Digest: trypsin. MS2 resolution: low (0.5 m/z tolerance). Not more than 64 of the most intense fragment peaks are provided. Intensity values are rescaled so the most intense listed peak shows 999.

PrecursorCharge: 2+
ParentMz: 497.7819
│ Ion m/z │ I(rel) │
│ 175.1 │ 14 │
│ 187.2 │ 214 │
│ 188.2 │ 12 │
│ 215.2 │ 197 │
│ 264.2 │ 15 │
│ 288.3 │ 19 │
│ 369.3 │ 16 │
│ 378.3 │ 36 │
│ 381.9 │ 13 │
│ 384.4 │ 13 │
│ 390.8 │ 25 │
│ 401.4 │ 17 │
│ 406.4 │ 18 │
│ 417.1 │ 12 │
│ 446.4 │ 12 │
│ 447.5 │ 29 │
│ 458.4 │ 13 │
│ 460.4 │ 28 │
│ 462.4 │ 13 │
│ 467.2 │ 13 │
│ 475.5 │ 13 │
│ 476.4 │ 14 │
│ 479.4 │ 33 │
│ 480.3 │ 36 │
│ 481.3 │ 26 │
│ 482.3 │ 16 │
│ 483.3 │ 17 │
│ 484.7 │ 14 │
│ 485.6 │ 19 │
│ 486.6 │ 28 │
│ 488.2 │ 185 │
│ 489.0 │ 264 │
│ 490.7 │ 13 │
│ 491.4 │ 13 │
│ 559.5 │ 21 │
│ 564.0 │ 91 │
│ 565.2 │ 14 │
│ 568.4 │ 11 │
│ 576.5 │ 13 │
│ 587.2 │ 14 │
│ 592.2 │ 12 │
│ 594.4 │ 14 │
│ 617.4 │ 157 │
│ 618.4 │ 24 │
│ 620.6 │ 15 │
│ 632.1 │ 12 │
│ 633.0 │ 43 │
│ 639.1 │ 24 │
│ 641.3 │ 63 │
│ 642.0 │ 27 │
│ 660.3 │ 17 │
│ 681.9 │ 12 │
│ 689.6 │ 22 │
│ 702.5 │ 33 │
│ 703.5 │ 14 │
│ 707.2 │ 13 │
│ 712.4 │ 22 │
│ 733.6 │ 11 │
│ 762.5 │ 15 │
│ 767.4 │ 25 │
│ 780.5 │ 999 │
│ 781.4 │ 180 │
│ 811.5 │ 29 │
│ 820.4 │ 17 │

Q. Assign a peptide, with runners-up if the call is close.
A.
1) TLYDTIIR [confident]

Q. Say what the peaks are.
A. 780.5 = y6; 489.0 = precursor-H2O++; 187.2 = a2; 215.2 = b2; 781.4 = y6 isotope; 617.4 = y5; 378.3 = b3; 447.5 = y7++; 390.8 = y6++; 618.4 = y5 isotope

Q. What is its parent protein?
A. Uncharacterized protein (A0A8W8INV4), residues 272 to 279; it is shared, with other genes numbering 5.